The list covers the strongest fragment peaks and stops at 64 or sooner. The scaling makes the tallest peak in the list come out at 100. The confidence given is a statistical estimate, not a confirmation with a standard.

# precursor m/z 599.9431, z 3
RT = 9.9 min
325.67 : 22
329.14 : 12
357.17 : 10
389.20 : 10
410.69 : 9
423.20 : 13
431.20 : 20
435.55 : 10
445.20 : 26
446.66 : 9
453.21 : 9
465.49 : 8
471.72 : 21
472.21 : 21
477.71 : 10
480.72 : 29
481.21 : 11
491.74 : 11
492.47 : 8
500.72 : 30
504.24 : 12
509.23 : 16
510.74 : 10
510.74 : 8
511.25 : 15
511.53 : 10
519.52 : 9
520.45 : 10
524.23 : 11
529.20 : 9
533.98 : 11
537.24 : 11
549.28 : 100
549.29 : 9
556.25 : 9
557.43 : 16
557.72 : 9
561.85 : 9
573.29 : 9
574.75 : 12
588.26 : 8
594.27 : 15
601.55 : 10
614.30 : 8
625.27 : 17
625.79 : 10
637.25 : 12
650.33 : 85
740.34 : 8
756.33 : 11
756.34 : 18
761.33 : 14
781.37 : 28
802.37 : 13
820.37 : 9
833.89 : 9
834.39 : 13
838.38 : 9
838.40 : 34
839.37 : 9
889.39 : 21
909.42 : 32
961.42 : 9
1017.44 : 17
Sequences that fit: {"MGSNRGASQAGMTGYGRP": 0.90}
Molecular formula: C71H116N26O25S2
Explained intensity: 56%
Bond coverage: 7 of 17
Protein: Transgelin (Tagln, P37804)
Location: 179-196
Taxon: Mus musculus
Matched peaks: y5 at 549.28; y6 at 650.33; y6++ at 325.67; y7 at 781.37; y8 at 838.38; y9 at 909.42; y17++ at 833.89; b8 at 761.33; b9 at 889.39; b9++ at 445.20; b10++ at 480.72; b11 at 1017.44; b11++ at 509.23; b12++ at 574.75; b13++ at 625.27; y8-H2O at 820.37; y8-H2O++ at 410.69; y10-NH3++ at 510.74; b7-NH3++ at 329.14; b10-H2O++ at 471.72; b10-NH3++ at 472.21; b11-NH3++ at 500.72; precursor-NH3+++ at 594.27; y17++ M+1 at 834.39

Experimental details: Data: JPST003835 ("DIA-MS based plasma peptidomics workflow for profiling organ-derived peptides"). Organism of origin: Mus musculus. Sample conditions: material: kidney; extract: endogenous peptide extract. Protease digestion: not performed. Instrument | timsTOF HT.